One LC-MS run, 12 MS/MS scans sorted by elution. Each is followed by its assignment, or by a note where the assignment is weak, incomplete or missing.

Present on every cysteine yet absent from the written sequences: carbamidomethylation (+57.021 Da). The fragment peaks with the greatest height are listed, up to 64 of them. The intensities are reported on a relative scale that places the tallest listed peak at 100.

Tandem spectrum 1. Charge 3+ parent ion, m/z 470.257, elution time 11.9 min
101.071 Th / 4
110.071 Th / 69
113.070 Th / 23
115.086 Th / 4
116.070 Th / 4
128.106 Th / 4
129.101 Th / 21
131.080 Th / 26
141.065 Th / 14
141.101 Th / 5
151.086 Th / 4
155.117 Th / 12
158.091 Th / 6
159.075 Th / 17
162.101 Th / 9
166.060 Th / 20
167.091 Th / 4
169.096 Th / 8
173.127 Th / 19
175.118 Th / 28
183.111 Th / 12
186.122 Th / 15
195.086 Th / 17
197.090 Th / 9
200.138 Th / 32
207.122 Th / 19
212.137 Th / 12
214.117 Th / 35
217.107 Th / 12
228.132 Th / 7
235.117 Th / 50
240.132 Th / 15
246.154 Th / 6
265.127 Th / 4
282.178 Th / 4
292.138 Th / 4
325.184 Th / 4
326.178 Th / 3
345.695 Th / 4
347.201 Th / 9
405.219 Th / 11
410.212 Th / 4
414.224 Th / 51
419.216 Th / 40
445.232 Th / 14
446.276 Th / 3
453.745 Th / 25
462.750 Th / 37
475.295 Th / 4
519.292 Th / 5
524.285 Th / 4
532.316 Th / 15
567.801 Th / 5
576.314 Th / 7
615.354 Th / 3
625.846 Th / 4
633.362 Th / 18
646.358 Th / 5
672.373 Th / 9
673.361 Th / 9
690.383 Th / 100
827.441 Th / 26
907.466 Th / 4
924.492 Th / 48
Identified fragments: 175.12 y1; 246.15 y2; 347.20 y3; 475.30 y4; 532.32 y5; 633.36 y6; 690.38 y7; 345.70 y7(2+); 827.44 y8; 414.22 y8(2+); 924.49 y9; 462.75 y9(2+); 519.29 y10(2+); 576.31 y11(2+); 625.85 y12(2+); 159.08 b2; 158.09 y1-NH3; 615.35 y6-H2O; 672.37 y7-H2O; 673.36 y7-NH3; 405.22 y8-H2O(2+); 907.47 y9-NH3; 453.75 y9-H2O(2+); 567.80 y11-NH3(2+); 141.07 b2-H2O; 240.13 b3-H2O; 131.08 a2; 167.09 int(HG-CO); 186.12 int(GK); 195.09 int(HG); 200.14 int(NL-CO); 207.12 int(PH-CO); 214.12 int(VN); 228.13 int(NL); 235.12 int(PH); 292.14 int(PHG); 325.18 int(NLP); 110.07 imm H
Hits:
1. GTVNLPHGTGKTAR (99%)
Intensity explained: 74%
Observed mass: 1407.749 Da
Residues whose order the peaks leave open: G1-T2

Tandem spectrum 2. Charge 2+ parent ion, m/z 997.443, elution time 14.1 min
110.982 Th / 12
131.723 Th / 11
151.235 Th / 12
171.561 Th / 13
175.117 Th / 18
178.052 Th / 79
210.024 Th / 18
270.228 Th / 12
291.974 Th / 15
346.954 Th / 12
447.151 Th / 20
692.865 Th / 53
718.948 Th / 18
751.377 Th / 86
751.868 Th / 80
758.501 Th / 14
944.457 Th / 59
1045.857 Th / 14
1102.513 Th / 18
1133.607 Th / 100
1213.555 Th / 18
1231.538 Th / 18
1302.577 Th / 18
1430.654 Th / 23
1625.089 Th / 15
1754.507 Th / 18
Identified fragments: 175.12 y1; 944.46 y9; 1102.51 y11; 1430.65 y14; 1213.56 y12-H2O; 447.15 b4-H2O
Hits:
1. SM[+15.9949]TEVQAESAGNAAQQAER (60%)
2. another sequence or form (40%)
Observed mass: 1992.871 Da

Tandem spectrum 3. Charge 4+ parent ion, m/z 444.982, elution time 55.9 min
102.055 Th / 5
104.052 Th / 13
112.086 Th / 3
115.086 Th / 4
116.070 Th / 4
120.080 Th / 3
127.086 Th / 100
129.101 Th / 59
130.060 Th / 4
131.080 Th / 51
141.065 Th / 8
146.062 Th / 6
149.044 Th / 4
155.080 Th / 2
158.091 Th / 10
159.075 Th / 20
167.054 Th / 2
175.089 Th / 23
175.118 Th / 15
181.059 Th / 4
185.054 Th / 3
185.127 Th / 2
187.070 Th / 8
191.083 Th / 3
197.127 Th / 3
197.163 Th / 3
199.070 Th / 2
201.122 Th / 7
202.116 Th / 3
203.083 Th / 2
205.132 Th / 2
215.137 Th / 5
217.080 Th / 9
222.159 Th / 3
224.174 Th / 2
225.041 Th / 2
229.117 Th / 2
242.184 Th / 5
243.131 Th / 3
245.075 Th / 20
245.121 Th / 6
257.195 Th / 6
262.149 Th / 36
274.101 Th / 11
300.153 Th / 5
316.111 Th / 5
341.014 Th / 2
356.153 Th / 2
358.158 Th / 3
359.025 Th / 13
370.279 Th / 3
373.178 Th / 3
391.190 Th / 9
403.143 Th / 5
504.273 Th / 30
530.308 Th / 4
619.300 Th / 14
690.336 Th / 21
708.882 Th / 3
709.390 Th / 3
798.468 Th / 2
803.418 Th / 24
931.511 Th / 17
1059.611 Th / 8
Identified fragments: 175.12 y1; 262.15 y2; 391.19 y3; 504.27 y4; 619.30 y5; 690.34 y6; 803.42 y7; 931.51 y8; 1059.61 y9; 530.31 y9(2+); 708.88 y12(2+); 203.08 b2; 158.09 y1-NH3; 245.12 y2-NH3; 373.18 y3-H2O; 175.09 a2; 274.10 int(SAD); 300.15 int(LAD); 316.11 int(ADE); 358.16 int(DEI); 370.28 int(IKK); 403.14 int(SADE); 102.06 imm E; 104.05 imm M; 112.09 imm R-NH3; 709.39 y12(2+) iso1
Hits:
1. AMSADEIKKLADLESR (99%)
Intensity explained: 42%
Observed mass: 1775.899 Da
Residues whose order the peaks leave open: A1-M2, S3-A4, D5-I7

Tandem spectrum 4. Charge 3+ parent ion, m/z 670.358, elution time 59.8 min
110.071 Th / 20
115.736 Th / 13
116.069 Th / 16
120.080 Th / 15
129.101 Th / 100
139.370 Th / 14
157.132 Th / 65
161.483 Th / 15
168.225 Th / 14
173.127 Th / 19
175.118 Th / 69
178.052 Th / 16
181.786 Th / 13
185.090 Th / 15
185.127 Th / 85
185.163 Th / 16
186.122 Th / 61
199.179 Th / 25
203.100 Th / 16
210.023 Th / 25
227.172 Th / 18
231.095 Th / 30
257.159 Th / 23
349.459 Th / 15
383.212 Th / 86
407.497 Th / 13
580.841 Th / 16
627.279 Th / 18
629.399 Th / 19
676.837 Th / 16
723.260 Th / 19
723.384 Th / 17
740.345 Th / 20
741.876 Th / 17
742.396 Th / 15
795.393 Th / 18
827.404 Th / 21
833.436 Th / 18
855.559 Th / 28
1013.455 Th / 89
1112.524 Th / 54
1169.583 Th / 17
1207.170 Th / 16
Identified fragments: 175.12 y1; 383.21 y3; 627.28 y5; 1013.46 y9; 1112.52 y10; 185.13 b2; 157.13 a2; 186.12 int(GK); 203.10 int(TE-CO); 231.10 int(TE); 257.16 int(AGK); 110.07 imm H
Hits:
1. LATELAGKLVGESLEDHAR (90%)
Intensity explained: 50%
Observed mass: 2008.052 Da
Residues whose order the peaks leave open: L1-A2, T3-L9, G11-L14, E15-D16, H17-A18

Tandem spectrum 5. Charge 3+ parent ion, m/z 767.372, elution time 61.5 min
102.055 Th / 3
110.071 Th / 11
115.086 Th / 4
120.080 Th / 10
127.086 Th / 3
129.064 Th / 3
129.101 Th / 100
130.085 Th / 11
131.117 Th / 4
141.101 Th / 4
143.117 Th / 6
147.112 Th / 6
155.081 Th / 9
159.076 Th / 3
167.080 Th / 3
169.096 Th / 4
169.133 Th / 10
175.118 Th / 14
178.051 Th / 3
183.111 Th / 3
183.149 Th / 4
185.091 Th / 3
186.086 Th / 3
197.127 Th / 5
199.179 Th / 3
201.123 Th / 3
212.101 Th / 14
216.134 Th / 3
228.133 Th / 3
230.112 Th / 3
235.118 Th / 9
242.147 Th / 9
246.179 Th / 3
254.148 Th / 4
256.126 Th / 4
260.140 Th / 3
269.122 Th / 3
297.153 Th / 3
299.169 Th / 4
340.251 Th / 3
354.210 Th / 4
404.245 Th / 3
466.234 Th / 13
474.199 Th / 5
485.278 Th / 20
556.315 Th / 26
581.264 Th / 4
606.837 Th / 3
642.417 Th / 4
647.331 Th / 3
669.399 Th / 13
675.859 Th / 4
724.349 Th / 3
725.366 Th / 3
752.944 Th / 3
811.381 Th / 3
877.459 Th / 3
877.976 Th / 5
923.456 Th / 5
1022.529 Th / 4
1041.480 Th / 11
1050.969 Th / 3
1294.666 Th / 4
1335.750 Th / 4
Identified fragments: 147.11 y1; 246.18 y2; 404.25 y4; 1041.48 y9; 129.10 y1-H2O; 130.09 y1-NH3; 183.11 b2-NH3; 102.06 imm E; 120.08 imm F
Hits:
1. KAPNFDELESKTEMFETGVK (60%)
2. another sequence or form (40%)
Observed mass: 2299.094 Da

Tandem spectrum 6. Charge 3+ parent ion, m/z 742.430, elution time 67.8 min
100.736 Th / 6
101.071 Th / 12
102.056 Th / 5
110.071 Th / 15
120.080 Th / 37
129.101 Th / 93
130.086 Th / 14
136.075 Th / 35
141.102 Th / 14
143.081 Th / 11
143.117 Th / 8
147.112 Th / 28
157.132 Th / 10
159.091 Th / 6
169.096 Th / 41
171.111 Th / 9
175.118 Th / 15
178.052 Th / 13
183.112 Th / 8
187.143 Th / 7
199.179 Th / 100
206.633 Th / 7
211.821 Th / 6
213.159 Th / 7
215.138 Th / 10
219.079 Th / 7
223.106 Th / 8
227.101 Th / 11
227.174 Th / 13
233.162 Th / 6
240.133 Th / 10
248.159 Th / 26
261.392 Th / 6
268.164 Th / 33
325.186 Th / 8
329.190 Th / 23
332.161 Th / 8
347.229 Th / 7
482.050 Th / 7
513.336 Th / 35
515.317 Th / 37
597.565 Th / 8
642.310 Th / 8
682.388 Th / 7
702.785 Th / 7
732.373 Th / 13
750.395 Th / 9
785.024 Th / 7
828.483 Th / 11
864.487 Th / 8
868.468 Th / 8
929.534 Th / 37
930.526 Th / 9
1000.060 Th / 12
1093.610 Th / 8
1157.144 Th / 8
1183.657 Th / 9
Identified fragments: 147.11 y1; 248.16 y2; 347.23 y3; 515.32 y5; 828.48 y8; 929.53 y9; 1000.06 y19(2+); 227.17 b2; 1183.66 b11; 129.10 y1-H2O; 130.09 y1-NH3; 199.18 a2; 268.16 int(PAV); 101.07 imm Q; 102.06 imm E
Hits:
1. LIEGAIRDLTTITGQKPAVTK (90%)
Intensity explained: 47%
Observed mass: 2224.268 Da
Residues whose order the peaks leave open: E3-T11, G14-K16, P17-A18

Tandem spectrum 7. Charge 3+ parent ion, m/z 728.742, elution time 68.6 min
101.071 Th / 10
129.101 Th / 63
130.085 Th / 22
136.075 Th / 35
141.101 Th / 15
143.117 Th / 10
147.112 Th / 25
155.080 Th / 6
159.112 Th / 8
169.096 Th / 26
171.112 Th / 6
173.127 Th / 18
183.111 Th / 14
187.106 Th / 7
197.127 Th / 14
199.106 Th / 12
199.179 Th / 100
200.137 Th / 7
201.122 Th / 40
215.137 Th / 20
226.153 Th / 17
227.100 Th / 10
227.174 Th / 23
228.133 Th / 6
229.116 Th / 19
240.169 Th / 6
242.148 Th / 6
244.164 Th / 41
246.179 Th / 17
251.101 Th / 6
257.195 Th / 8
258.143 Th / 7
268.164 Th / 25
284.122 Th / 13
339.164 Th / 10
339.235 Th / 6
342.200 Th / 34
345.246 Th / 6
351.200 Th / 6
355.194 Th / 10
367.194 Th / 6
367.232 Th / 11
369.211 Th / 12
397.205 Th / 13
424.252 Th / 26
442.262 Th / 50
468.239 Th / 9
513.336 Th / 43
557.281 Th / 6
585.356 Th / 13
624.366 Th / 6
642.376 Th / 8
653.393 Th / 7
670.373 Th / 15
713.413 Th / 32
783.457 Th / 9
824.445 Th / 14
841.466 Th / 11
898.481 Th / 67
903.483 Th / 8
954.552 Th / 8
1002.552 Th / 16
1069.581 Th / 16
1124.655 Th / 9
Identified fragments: 147.11 y1; 246.18 y2; 345.25 y3; 173.13 y3(2+); 513.34 y5; 642.38 y6; 713.41 y7; 841.47 y8; 954.55 y9; 1069.58 y10; 257.20 b2; 129.10 b2(2+); 242.15 b4(2+); 653.39 b6; 903.48 b8; 1002.55 b9; 130.09 y1-NH3; 624.37 y6-H2O; 824.45 y8-NH3; 240.17 b2-NH3; 268.16 int(PAV); 284.12 int(PEG); 342.20 int(IDL); 355.19 int(KPE); 367.23 int(PAVV); 397.21 int(PEGI); 101.07 imm Q; 136.08 imm Y
Hits:
1. KKPEGIYSVIDLQAEPAVVK (99%)
Intensity explained: 43%
Observed mass: 2183.204 Da
Residues whose order the peaks leave open: P3-E4, G5-I6, Y7-S8, P16-A17

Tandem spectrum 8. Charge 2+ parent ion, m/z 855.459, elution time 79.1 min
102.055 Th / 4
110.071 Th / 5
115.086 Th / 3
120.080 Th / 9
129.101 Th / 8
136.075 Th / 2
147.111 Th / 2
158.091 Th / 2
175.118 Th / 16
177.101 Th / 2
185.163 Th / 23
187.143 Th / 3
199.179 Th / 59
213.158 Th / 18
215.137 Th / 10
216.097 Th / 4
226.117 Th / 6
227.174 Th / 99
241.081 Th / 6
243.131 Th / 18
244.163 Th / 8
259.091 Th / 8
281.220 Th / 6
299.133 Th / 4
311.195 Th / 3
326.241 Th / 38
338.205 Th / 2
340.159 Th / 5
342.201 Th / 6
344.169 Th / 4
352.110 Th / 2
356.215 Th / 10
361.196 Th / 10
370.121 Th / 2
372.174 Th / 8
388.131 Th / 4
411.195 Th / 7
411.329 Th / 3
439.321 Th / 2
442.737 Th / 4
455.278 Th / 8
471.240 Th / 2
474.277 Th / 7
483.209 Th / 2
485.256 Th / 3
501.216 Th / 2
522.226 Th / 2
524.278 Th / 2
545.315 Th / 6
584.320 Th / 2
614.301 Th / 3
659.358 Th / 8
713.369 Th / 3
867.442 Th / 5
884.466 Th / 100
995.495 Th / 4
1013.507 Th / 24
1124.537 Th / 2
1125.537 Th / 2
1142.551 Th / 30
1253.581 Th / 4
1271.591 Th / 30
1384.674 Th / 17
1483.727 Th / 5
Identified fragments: 175.12 y1; 361.20 y2; 474.28 y3; 545.32 y4; 659.36 y5; 884.47 y7; 442.74 y7(2+); 1013.51 y8; 1142.55 y9; 1271.59 y10; 1384.67 y11; 227.17 b2; 326.24 b3; 439.32 b4; 158.09 y1-NH3; 344.17 y2-NH3; 867.44 y7-NH3; 995.50 y8-H2O; 1124.54 y9-H2O; 1253.58 y10-H2O; 199.18 a2; 411.33 a4; 185.16 int(LV-CO); 213.16 int(LV); 215.14 int(IE-CO); 226.12 int(PQ); 241.08 int(EE-H2O); 243.13 int(IE); 259.09 int(EE); 340.16 int(PQN); 342.20 int(VIE); 370.12 int(EEE-H2O); 372.17 int(IEE); 388.13 int(EEE); 411.20 int(PQNA); 471.24 int(VIEE); 501.22 int(IEEE); 524.28 int(PQNAL); 102.06 imm E; 1125.54 y9-H2O iso1
Hits:
1. LLVIEEEPQNALWR (99%)
Intensity explained: 86%
Observed mass: 1708.903 Da
Residues whose order the peaks leave open: P8-Q9

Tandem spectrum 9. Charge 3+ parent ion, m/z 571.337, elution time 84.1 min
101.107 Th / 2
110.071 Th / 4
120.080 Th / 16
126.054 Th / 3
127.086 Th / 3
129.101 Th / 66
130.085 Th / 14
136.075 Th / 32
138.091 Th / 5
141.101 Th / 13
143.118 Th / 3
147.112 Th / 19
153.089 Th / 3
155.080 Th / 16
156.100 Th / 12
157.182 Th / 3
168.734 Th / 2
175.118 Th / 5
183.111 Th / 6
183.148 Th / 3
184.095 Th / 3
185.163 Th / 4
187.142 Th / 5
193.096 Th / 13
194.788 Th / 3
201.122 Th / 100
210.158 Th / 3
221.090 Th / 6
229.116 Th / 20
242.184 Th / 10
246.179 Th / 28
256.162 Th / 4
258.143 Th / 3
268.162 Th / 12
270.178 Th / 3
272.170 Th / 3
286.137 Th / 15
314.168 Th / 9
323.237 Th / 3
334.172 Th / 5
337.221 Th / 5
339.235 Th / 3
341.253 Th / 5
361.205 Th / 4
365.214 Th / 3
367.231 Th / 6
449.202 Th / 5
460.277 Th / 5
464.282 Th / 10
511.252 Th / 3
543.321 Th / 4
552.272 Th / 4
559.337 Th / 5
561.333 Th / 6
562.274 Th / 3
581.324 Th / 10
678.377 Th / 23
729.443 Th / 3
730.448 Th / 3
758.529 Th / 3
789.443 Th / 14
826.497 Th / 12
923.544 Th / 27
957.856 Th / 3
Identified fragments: 147.11 y1; 246.18 y2; 361.21 y3; 460.28 y4; 559.34 y5; 729.44 y7; 826.50 y8; 923.54 y9; 229.12 b2; 286.14 b3; 449.20 b4; 789.44 b7; 129.10 y1-H2O; 130.09 y1-NH3; 201.12 a2; 258.14 a3; 127.09 int(PG-CO); 155.08 int(PG); 193.10 int(GY-CO); 221.09 int(GY); 242.18 int(LK); 268.16 int(PGL); 270.18 int(GLV); 314.17 int(VVD); 334.17 int(LGY); 341.25 int(LKV); 365.21 int(PPGL); 367.23 int(PGLV); 464.28 int(PPGLV); 581.32 int(PGLVVD); 101.11 imm K; 136.08 imm Y
Hits:
1. DLGYLKVPPGLVVDVK (99%)
Intensity explained: 75%
Observed mass: 1710.989 Da
Residues whose order the peaks leave open: D1-L2, L5-V7, G10-L11

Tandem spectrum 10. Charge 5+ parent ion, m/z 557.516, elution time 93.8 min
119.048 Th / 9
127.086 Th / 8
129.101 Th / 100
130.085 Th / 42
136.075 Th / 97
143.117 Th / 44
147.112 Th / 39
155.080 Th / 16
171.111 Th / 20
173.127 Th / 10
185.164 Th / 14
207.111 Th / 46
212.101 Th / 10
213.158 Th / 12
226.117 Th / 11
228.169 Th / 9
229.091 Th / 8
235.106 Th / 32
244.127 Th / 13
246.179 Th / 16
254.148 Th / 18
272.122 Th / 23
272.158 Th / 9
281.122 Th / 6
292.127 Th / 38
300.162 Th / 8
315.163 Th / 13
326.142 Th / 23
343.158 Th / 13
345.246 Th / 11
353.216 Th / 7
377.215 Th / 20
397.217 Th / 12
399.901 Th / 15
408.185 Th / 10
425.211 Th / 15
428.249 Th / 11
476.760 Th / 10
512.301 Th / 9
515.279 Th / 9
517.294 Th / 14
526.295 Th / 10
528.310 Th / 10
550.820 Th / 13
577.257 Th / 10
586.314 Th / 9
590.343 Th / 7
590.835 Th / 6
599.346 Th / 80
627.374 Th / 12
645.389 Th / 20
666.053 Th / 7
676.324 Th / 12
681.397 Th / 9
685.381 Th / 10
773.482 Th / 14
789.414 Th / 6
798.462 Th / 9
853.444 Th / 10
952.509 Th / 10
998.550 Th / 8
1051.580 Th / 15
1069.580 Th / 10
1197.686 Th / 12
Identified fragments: 147.11 y1; 246.18 y2; 345.25 y3; 173.13 y3(2+); 517.29 y5; 645.39 y6; 773.48 y7; 550.82 y11(2+); 1197.69 y12; 599.35 y12(2+); 399.90 y12(3+); 235.11 b2; 292.13 b3; 577.26 b6; 676.32 b7; 789.41 b8; 129.10 y1-H2O; 130.09 y1-NH3; 228.17 y2-H2O; 627.37 y6-H2O; 590.34 y12-H2O(2+); 590.84 y12-NH3(2+); 207.11 a2; 127.09 int(PG-CO); 143.12 int(GI-CO); 155.08 int(PG); 171.11 int(GI); 185.16 int(VI-CO); 212.10 int(PGG); 213.16 int(VI); 229.09 int(GGN); 244.13 int(KD); 254.15 int(VAT-H2O); 272.12 int(GDV); 272.16 int(VAT); 315.16 int(KDA); 326.14 int(PGGN); 343.16 int(GIGD); 425.21 int(PGGNV); 428.25 int(KDAI); 136.08 imm Y
Hits:
1. YAGIGDVIVATVKDAIPGGNVKKGDVVK (90%)
Intensity explained: 80%
Observed mass: 2782.544 Da
Residues whose order the peaks leave open: Y1-A2, I4-D6, V9-I16, G18-V21, G24-D25

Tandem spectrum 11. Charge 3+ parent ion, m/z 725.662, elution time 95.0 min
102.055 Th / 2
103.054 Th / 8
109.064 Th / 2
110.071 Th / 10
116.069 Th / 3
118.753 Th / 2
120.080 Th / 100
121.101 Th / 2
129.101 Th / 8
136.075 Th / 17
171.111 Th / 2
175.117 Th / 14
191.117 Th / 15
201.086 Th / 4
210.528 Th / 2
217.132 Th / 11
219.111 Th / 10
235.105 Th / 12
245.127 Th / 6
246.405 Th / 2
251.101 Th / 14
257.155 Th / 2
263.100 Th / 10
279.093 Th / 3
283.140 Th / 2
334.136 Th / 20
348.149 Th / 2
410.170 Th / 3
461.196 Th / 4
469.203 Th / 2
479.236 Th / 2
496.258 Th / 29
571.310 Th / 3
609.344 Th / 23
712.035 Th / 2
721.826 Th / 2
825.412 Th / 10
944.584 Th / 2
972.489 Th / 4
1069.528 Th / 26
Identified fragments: 175.12 y1; 496.26 y4; 609.34 y5; 825.41 y7; 972.49 y8; 1069.53 y9; 219.11 b2; 334.14 b3; 479.24 y4-NH3; 191.12 a2; 201.09 int(AE); 217.13 int(PF-CO); 235.11 int(FD-CO); 245.13 int(PF); 251.10 int(DY-CO); 263.10 int(FD); 279.09 int(DY); 410.17 int(FDF); 461.20 int(PFTD); 102.06 imm E; 110.07 imm H; 120.08 imm F; 136.08 imm Y
Hits:
1. FADYFDFAEPFTDLPSHR (90%)
Intensity explained: 88%
Observed mass: 2173.964 Da
Residues whose order the peaks leave open: F1-A2, Y4-E9, T12-D13, P15-H17

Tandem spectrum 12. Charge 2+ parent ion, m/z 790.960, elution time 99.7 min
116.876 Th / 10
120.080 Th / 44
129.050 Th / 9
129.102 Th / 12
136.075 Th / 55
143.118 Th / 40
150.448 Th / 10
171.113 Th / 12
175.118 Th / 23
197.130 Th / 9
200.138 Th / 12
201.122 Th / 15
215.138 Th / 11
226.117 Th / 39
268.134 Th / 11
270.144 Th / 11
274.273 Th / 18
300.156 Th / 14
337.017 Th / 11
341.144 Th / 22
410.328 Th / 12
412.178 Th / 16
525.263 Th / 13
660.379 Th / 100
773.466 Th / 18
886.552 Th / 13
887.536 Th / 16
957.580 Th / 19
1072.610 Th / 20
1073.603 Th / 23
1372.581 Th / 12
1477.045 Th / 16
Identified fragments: 175.12 y1; 660.38 y6; 773.47 y7; 886.55 y8; 957.58 y9; 1072.61 y10; 171.11 b2; 143.12 a2; 226.12 int(PQ); 300.16 int(DAL); 341.14 int(PQD); 412.18 int(PQDA); 525.26 int(PQDAL); 120.08 imm F
Hits:
1. LGLPQDALIPLFAGR (99%)
Intensity explained: 59%
Observed mass: 1579.905 Da
Residues whose order the peaks leave open: L1-G2, L3-Q5, P10-G14

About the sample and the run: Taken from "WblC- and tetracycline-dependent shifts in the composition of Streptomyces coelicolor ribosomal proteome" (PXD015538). Sample origin: Streptomyces coelicolor A3(2). Conditions of this sample: strain: A3(2); material: 70S ribosome fraction; genotype: wblC deletion mutant; treatment: tetracycline; dose: 0.25 µg/ml; time: 2 h. Proteins were proteolysed with trypsin. Setup: Q Exactive, HCD.